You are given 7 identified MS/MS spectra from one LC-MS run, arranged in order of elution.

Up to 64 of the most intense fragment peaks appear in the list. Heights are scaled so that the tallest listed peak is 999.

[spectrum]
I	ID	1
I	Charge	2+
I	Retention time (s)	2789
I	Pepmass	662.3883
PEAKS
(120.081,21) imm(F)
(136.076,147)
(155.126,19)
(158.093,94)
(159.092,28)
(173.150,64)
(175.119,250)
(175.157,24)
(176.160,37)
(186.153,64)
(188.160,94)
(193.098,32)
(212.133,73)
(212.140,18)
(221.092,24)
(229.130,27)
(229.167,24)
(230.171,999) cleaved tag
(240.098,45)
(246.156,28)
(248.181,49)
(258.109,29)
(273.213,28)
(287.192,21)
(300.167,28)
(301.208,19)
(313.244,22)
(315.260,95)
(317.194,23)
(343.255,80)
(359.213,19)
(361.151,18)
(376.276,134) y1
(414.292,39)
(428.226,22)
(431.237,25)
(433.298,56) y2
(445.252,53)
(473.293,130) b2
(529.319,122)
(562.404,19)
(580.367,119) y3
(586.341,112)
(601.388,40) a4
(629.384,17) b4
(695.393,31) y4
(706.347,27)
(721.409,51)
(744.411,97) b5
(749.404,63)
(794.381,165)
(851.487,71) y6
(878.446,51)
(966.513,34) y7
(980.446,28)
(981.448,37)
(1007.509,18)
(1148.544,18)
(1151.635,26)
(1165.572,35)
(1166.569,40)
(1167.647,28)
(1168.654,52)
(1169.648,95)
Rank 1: K[TMT6plex]DGVDFGK[TMT6plex]
Certainty: 85%
Next best: none
Calculated monoisotopic mass: 1322.7600 Da | Explained intensity: 40%

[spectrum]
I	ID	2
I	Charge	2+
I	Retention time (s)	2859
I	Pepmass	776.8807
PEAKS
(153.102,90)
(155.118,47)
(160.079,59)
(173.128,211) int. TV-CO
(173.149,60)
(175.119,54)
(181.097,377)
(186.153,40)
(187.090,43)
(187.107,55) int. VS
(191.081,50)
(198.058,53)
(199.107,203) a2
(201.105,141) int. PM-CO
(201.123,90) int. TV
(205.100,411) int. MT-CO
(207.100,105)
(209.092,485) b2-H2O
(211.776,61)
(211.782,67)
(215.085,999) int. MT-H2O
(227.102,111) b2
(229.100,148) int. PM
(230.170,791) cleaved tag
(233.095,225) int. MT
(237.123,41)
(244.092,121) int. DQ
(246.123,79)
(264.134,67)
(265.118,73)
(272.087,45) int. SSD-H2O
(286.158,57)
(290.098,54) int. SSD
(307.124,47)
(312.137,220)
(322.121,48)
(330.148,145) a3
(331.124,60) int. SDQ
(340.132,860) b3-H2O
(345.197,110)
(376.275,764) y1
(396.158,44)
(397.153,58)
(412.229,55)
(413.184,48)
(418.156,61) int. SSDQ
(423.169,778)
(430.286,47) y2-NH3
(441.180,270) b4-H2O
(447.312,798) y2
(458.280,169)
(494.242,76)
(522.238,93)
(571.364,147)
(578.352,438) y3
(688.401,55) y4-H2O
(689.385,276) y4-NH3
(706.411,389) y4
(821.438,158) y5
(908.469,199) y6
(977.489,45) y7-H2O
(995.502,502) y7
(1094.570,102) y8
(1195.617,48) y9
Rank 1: EPMTVSSDQMAK[TMT6plex]
Certainty: 99%
Next best: none
Calculated monoisotopic mass: 1551.7476 Da | Explained intensity: 74%

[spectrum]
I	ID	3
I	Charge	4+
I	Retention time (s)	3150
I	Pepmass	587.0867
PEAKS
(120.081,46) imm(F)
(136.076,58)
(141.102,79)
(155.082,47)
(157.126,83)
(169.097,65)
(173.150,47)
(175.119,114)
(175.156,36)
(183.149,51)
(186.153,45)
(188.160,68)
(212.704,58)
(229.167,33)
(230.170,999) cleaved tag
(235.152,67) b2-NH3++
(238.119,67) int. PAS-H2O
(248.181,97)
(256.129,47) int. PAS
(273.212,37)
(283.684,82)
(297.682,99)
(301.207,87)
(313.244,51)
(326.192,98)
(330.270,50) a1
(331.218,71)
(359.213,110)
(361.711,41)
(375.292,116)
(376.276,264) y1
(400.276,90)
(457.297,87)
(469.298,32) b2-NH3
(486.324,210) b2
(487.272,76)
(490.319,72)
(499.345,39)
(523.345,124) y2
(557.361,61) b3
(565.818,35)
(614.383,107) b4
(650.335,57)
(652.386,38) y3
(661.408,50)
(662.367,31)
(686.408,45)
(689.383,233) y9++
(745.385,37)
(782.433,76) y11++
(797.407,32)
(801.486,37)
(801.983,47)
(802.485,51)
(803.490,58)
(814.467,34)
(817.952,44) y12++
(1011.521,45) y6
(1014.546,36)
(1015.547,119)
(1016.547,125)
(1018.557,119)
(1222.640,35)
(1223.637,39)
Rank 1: K[TMT6plex]QAGPASVPLRTEEEFK[TMT6plex]
Certainty: 90%
Next best: [TMT6plex]-KQAGPASVPLRTEEEFK[TMT6plex] [5%]
Calculated monoisotopic mass: 2344.3156 Da | Explained intensity: 45%

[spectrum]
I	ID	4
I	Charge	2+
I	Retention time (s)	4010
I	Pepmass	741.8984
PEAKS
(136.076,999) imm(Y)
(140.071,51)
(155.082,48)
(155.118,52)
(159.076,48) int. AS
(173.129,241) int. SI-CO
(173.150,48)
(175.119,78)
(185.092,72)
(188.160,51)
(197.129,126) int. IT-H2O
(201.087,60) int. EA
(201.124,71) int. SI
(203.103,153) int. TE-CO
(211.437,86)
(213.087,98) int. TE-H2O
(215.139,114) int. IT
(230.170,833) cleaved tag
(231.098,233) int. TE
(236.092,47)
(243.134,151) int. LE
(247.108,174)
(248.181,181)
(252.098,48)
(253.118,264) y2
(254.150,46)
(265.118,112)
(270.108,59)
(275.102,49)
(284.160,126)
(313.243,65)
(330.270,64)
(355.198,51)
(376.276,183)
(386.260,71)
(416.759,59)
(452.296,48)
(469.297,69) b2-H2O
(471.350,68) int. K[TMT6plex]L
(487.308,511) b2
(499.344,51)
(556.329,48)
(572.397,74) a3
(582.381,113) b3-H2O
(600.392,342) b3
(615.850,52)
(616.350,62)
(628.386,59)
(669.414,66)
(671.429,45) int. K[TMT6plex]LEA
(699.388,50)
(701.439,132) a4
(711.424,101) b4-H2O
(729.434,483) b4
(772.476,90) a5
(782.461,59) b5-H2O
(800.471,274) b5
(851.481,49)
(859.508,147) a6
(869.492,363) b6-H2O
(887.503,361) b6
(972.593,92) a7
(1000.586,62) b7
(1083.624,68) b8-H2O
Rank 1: EK[TMT6plex]LEASITEYA
Certainty: 99%
Next best: none
Calculated monoisotopic mass: 1481.7816 Da | Explained intensity: 75%

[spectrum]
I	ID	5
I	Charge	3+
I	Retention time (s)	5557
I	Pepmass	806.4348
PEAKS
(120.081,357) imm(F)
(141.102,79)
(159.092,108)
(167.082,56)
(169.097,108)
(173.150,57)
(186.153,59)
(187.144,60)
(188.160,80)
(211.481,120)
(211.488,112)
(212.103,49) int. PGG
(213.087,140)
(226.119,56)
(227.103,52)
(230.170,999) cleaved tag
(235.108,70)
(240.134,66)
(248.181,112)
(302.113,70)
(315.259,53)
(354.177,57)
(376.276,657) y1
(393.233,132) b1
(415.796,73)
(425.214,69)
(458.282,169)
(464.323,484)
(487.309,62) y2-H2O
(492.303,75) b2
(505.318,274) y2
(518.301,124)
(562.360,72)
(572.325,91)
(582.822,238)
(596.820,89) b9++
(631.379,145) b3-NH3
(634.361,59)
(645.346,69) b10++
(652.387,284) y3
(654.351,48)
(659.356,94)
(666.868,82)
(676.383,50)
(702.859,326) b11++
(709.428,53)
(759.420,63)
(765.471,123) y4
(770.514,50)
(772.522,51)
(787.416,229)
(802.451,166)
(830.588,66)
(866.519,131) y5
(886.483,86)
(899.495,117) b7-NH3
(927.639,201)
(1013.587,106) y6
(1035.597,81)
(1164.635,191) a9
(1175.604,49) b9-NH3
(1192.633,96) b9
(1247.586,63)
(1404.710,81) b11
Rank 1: [TMT6plex]-YVRPGGGFEPN[Deamidated]FTLFEK[TMT6plex]
Certainty: 99%
Next best: none
Calculated monoisotopic mass: 2416.2833 Da | Explained intensity: 51%

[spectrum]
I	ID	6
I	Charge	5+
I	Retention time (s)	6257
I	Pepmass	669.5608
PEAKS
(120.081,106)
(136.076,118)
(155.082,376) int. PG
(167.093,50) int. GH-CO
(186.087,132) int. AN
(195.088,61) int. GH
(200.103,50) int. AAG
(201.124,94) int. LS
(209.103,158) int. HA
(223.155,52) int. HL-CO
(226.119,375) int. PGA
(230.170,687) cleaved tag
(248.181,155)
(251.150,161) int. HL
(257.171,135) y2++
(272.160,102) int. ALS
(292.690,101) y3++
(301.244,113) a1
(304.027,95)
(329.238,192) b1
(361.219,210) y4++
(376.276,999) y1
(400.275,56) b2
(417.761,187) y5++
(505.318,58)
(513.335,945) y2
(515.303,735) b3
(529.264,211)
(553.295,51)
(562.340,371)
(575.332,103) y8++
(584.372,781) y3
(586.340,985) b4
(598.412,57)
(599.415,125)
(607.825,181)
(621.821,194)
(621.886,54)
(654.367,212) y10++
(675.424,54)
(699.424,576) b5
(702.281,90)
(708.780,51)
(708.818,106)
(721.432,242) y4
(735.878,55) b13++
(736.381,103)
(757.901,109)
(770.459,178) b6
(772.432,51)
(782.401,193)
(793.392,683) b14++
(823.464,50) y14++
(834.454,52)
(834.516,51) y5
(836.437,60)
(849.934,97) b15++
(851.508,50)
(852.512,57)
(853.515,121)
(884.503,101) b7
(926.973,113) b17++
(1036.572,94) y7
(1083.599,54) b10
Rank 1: [TMT6plex]-VADALANAAGHLDDLPGALSALSDLHAHK[TMT6plex] and a sodium ion in place of a proton (+21.982 Da), position not fixed by the fragments
Certainty: 90%
Next best: none

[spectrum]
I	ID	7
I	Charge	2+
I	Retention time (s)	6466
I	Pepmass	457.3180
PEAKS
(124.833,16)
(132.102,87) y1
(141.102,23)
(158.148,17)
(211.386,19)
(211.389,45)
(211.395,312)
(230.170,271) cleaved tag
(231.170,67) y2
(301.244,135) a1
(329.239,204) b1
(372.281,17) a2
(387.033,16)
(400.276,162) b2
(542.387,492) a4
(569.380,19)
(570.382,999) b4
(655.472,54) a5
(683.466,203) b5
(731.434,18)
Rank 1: [TMT6plex]-VAGLLVL
Certainty: 98%
Next best: none
Calculated monoisotopic mass: 912.6211 Da | Explained intensity: 85% | Specificity: one end was not made by the enzyme

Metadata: The sample comes from Mus musculus. Experimental condition: material: liver. The protease used was trypsin. Tandem mass spectra were obtained on Q Exactive HF.